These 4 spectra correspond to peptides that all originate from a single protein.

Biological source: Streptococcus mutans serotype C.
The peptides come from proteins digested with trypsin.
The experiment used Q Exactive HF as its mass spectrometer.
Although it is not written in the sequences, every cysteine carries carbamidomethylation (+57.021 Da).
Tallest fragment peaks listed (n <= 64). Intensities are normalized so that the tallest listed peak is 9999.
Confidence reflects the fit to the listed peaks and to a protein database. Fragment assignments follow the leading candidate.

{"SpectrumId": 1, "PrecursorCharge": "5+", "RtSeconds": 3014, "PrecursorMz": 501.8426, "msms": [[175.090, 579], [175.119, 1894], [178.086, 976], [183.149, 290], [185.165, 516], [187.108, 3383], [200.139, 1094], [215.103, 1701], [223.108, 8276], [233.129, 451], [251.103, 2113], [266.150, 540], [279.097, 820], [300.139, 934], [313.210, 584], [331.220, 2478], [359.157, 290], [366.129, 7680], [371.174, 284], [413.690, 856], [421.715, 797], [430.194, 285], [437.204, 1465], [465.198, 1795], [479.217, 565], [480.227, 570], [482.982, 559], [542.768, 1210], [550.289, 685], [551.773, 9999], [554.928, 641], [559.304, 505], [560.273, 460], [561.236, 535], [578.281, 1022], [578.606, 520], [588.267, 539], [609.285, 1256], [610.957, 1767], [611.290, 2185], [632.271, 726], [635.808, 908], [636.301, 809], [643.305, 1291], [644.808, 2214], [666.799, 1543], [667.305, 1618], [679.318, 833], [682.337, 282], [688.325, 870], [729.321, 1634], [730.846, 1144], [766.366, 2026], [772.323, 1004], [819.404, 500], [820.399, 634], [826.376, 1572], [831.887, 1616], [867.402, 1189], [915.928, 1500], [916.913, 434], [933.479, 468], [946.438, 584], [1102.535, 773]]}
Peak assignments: y1 at 175.119, y2 at 331.220, y7²⁺ at 421.715, y9 at 1102.535, y9²⁺ at 551.773, y10²⁺ at 609.285, y11²⁺ at 666.799, y12²⁺ at 730.846, y13²⁺ at 766.366, y14²⁺ at 831.887, y14³⁺ at 554.928, y15²⁺ at 867.402, y15³⁺ at 578.606, y16²⁺ at 915.928, y16³⁺ at 610.957, y17³⁺ at 643.305, b2 at 251.103, b3 at 366.129, b4 at 465.198, b5 at 578.281, y2-H2O at 313.210, y9-H2O²⁺ at 542.768, b5-H2O at 560.273, b12-H2O²⁺ at 635.808, b12-NH3²⁺ at 636.301, a2 at 223.108, a4 at 437.204, a5 at 550.289, DV-CO internal at 187.108, AK internal at 200.139, DV internal at 215.103, PPA internal at 266.150, YD internal at 279.097, PAM internal at 300.139, KDD internal at 359.157, PAMA internal at 371.174, AKDD internal at 430.194, y16³⁺ isotope at 611.290, y11²⁺ isotope at 667.305
Proposed sequence: SYDVLPPAMAKDDPYSAHTDRR (0.99)

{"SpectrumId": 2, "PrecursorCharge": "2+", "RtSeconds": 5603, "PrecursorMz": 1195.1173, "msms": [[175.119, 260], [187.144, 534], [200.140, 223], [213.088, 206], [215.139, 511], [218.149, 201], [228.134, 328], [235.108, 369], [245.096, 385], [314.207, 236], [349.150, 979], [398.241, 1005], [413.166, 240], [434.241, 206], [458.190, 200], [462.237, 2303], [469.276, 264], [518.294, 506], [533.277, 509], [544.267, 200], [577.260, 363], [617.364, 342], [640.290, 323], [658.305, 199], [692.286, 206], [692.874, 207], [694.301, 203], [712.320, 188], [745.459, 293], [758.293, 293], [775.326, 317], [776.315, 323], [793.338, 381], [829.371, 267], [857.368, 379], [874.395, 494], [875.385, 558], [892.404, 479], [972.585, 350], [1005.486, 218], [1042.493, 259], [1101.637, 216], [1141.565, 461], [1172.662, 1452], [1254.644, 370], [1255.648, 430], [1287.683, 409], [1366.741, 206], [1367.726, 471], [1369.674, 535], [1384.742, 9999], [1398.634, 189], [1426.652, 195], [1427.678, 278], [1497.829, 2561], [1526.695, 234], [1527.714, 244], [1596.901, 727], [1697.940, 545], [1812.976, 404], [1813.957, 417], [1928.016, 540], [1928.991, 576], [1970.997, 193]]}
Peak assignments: y1 at 175.119, y4 at 518.294, y5 at 617.364, y6 at 745.459, y8 at 972.585, y9 at 1101.637, y10 at 1172.662, y11 at 1287.683, y12 at 1384.742, y12²⁺ at 692.874, y13 at 1497.829, y14 at 1596.901, y15 at 1697.940, y16 at 1812.976, y17 at 1928.016, b2 at 235.108, b3 at 349.150, b4 at 462.237, b5 at 577.260, b6 at 692.286, b7 at 793.338, b8 at 892.404, b9 at 1005.486, y12-H2O at 1366.741, y12-NH3 at 1367.726, b7-H2O at 775.326, b7-NH3 at 776.315, b8-H2O at 874.395, b8-NH3 at 875.385, a4 at 434.241, TL-CO internal at 187.144, NL-CO internal at 200.140, PD internal at 213.088, TL internal at 215.139, NL internal at 228.134, TVI internal at 314.207, PDAE internal at 413.166, NLDD internal at 458.190, PDAENL internal at 640.290
Proposed sequence: YANLDDTVIPDAENLKVTLER (0.99)

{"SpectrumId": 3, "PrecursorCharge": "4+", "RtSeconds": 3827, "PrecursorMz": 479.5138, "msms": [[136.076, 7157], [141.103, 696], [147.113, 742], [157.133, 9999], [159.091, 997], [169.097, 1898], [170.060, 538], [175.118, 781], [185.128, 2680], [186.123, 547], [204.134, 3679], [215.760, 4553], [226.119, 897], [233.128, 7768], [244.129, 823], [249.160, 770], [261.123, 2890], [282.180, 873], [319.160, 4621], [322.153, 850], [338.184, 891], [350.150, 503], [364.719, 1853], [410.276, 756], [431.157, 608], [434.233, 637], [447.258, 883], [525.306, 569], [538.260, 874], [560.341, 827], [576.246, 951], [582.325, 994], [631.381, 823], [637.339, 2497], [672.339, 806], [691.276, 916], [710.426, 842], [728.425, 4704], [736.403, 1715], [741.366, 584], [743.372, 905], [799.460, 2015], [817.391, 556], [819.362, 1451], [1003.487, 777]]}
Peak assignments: y1 at 147.113, y2 at 204.134, y3 at 319.160, y4 at 447.258, y5 at 560.341, y6 at 631.381, y7 at 728.425, y7²⁺ at 364.719, y8 at 799.460, b2 at 185.128, b3 at 282.180, b8 at 1003.487, y2-H2O at 186.123, y7-H2O at 710.426, a2 at 157.133, AP-CO internal at 141.103, AP internal at 169.097, PY-CO internal at 233.128, DK internal at 244.129, PY internal at 261.123, YW-CO internal at 322.153, YW internal at 350.150, KIAP internal at 410.276, WED internal at 431.157, PALKD internal at 525.306, PYWE internal at 576.246, PALKDG internal at 582.325, PYWED internal at 691.276, PYWEDK internal at 819.362, imm. Y at 136.076, imm. W at 159.091
Proposed sequence: ALPYWEDKIAPALKDGK (0.99)

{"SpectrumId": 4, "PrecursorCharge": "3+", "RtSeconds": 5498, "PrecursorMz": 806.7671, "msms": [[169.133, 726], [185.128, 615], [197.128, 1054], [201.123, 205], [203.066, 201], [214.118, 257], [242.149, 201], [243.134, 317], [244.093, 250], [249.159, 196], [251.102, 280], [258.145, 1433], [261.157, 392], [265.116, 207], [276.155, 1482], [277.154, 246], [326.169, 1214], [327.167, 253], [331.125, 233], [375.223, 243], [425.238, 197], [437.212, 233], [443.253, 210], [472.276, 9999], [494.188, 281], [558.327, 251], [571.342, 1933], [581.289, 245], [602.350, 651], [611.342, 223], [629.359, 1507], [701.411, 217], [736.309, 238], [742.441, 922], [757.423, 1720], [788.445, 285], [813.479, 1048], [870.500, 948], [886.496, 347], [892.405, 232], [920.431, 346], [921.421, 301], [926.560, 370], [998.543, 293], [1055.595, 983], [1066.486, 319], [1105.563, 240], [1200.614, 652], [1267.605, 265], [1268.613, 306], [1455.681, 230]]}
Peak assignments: y2 at 276.155, y3 at 375.223, y4 at 472.276, y5 at 571.342, y6 at 757.423, y7 at 870.500, y10 at 1200.614, b2 at 185.128, b6 at 629.359, b7 at 742.441, b8 at 813.479, b9 at 926.560, b10 at 1055.595, y2-H2O at 258.145, b5-H2O²⁺ at 249.159, b6-H2O at 611.342, VP-CO internal at 169.133, VP internal at 197.128, SD internal at 203.066, QL internal at 242.149, LE internal at 243.134, DQ internal at 244.093, YS internal at 251.102, PVE internal at 326.169, SDQ internal at 331.125, VPVE internal at 425.238, YSDQ internal at 494.188
Proposed sequence: AIKTTNLALEYSDQLWVPVEK (0.99)

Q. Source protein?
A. 2,3-bisphosphoglycerate-dependent phosphoglycerate mutase (gpmA, P59161).

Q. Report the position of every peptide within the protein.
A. AIKTTNLALEYSDQLWVPVEK (61-81), SYDVLPPAMAKDDPYSAHTDRR (116-137), YANLDDTVIPDAENLKVTLER (138-158), ALPYWEDKIAPALKDGK (159-175).

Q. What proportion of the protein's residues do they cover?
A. 35% coverage, from 81 of 230 residues.